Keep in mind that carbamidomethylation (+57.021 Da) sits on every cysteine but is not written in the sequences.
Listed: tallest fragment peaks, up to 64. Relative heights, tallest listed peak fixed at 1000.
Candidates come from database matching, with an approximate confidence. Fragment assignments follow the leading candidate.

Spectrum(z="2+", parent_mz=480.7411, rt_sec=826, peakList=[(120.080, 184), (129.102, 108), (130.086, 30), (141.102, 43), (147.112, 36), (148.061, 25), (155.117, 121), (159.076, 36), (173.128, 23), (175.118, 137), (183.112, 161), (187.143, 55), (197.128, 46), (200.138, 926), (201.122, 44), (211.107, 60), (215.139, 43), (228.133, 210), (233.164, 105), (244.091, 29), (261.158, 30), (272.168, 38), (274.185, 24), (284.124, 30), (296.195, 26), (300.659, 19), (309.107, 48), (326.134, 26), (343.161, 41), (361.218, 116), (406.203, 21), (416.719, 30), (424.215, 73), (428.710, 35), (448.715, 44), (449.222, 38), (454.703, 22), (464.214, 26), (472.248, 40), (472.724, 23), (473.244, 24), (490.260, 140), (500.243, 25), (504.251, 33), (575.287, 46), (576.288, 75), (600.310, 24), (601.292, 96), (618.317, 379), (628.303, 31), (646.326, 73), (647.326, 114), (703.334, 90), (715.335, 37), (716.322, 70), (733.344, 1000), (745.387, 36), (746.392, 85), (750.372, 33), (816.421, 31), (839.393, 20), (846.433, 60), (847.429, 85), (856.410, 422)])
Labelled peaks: y1 175.118, a2 200.138, b2-NH3 211.107, b2 228.133, int(DQ) 244.091, y2 274.185, y5-H2O++ 300.659, b3-NH3 326.134, b3 343.161, y3 361.218, y4-H2O 472.248, y4 490.260, y5-H2O 600.310, y5-NH3 601.292, y5 618.317, y6-H2O 715.335, y6-NH3 716.322, y6 733.344, y7 846.433
Leading candidate: NLDQESVR (confident)
PTMs: none; Molecular formula: C38H65N13O16; Error: +0.4 ppm; Matched intensity: 55%; Backbone bonds with an ion: 7 of 7; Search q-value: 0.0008; Observed mass: 959.468 Da

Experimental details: This one is from Caenorhabditis elegans. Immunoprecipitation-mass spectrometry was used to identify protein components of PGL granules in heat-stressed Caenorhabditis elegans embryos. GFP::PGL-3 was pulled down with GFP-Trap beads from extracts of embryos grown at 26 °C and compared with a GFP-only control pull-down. Conditions of this sample: material: embryos; treatment: heat stress (26 °C); extract: GFP-Trap immunoprecipitation. Cleavage enzyme: trypsin. Recorded with HCD fragmentation (instrument: Orbitrap Exploris 480).